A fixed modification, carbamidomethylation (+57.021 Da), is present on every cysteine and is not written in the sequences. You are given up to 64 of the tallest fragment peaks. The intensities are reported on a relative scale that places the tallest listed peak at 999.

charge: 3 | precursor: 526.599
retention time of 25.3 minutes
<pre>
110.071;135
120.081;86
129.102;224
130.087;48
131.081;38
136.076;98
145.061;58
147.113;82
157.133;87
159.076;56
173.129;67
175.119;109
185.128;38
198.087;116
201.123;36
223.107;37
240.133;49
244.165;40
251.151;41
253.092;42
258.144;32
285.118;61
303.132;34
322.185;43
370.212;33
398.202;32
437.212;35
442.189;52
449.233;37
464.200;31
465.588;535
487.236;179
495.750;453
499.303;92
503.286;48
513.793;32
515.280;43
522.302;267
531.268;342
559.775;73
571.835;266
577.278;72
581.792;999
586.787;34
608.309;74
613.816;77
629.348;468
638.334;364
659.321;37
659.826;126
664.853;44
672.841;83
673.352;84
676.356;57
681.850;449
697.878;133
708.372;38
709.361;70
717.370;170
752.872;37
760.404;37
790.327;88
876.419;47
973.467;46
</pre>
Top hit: GSASLTAPPGRCFTR
Conf.: 99%
Matched intensity: 49%
Bond coverage: 7 of 14
Neutral mass: 1576.775 Da
Residues whose order the peaks leave open: G1-S2, P8-T14
Peak assignments:
y(10)²⁺	581.792
y(8)²⁺	495.750
y(12)²⁺	681.850
y(11)²⁺	638.334
y(9)²⁺	531.268
y(8)-NH3²⁺	487.236
y(13)²⁺	717.370
b(3)-H2O	198.087
y(1)	175.119
immonium F	120.081
y(12)-H2O²⁺	672.841
internal SL-CO	173.129
b(4)-H2O	285.118
b(2)	145.061
internal SA	159.076
y(7)-NH3	876.419
y(8)-NH3	973.467
internal SA-CO	131.081
internal SL	201.123
b(4)	303.132
b(5)-H2O	398.202

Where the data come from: Conditions of this sample: run type: standard. Precursors were fragmented using HCD. Sample: chemically synthesised peptides.